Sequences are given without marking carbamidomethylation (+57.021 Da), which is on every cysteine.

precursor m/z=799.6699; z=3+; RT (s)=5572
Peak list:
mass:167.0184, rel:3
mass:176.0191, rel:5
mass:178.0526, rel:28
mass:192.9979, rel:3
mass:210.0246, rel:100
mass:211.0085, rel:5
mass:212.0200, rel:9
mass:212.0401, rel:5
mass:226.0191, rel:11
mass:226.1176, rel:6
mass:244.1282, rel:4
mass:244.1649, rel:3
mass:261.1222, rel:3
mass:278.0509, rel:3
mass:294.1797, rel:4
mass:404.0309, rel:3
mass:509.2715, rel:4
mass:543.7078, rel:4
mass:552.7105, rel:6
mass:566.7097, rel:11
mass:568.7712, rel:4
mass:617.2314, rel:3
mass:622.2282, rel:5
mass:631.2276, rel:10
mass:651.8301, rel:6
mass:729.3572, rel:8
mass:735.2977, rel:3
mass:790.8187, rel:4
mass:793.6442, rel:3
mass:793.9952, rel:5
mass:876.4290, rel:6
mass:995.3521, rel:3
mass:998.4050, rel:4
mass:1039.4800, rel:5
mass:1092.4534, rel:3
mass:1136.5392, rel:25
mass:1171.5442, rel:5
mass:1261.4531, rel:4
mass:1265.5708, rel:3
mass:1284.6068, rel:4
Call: GTDKCACSN(deam)HEPYFGYSGAFK
Confidence: probable, 85%
Theoretical neutral mass: 2395.9838 Da; Mass error: +1.7 ppm; Matched intensity: 30%; Bonds covered: 9 of 20; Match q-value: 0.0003; Source protein: Serotransferrin (TF, Q29443); Residues: 196-216; Species: Bos taurus; Neutral mass: 2395.988 Da
Identified fragments:
294.1797,y2+
509.2715,y5+
566.7097,b10++
568.7712,y10++
622.2282,b11-H2O++
631.2276,b11++
729.3572,y7+
793.9952,parent-NH3+++
876.4290,y8+
995.3521,b9+
998.4050,y17++
1039.4800,y9+
1136.5392,y10+
1261.4531,b11+
1265.5708,y11+

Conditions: The study's record names Homo sapiens and Mus musculus. Proteolytic enzyme: trypsin. Source instrument: Q Exactive.